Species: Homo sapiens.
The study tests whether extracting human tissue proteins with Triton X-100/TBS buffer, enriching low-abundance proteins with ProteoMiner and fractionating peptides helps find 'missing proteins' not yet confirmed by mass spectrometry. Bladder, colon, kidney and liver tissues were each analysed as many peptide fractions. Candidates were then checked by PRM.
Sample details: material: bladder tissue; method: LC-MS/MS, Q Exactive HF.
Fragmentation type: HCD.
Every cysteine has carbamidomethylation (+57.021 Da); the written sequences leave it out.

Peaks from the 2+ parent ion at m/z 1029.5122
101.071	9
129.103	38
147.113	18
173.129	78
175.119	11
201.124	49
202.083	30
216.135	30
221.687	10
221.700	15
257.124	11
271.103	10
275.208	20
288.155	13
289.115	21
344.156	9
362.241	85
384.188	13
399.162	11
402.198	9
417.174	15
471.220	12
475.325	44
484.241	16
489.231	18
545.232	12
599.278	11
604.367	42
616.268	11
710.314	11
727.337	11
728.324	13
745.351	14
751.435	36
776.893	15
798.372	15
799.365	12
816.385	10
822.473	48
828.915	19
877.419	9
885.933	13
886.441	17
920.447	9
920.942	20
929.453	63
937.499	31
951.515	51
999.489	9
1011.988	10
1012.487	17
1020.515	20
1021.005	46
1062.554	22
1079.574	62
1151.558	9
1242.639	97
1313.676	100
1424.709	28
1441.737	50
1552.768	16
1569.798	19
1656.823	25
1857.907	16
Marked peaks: y1 = 147.113; y2 = 275.208; y3 = 362.241; y4 = 475.325; y5 = 604.367; y6 = 751.435; y7 = 822.473; y8 = 951.515; y9 = 1079.574; y10 = 1242.639; y11 = 1313.676; y12 = 1441.737; y13 = 1569.798; y14 = 1656.823; y14++ = 828.915; y15++ = 885.933; y16 = 1857.907; y16++ = 929.453; b2 = 201.124; b3 = 288.155; b4 = 402.198; b5 = 489.231; b7 = 745.351; b8 = 816.385; y1-H2O = 129.103; y9-NH3 = 1062.554; y12-NH3 = 1424.709; y13-NH3 = 1552.768; y13-NH3++ = 776.893; y15-NH3++ = 877.419; y16-H2O++ = 920.447; y16-NH3++ = 920.942; b4-H2O = 384.188; b5-H2O = 471.220; b6-H2O = 599.278; b7-H2O = 727.337; b7-NH3 = 728.324; b8-H2O = 798.372; b8-NH3 = 799.365; a2 = 173.129; p-H2O++ = 1020.515; p-NH3++ = 1021.005; internal-SN = 202.083; internal-SK = 216.135; internal-QQ = 257.124; internal-SNS-H2O = 271.103; internal-SNS = 289.115; internal-SQQ = 344.156; internal-SNSQ = 417.174; Q immonium = 101.071; y15++ M+1 = 886.441
Proposed peptide: TVSNSQQAYQEAFEISKK
Assignment confidence: near certain, 99%
Modifications: none
Chemical formula: C89H140N24O32
Calculated monoisotopic mass: 2057.0065 Da
Error: +1.6 ppm
Explained intensity: 89%
Bond coverage: 16 of 17
Organism: Homo sapiens
Observed mass: 2057.010 Da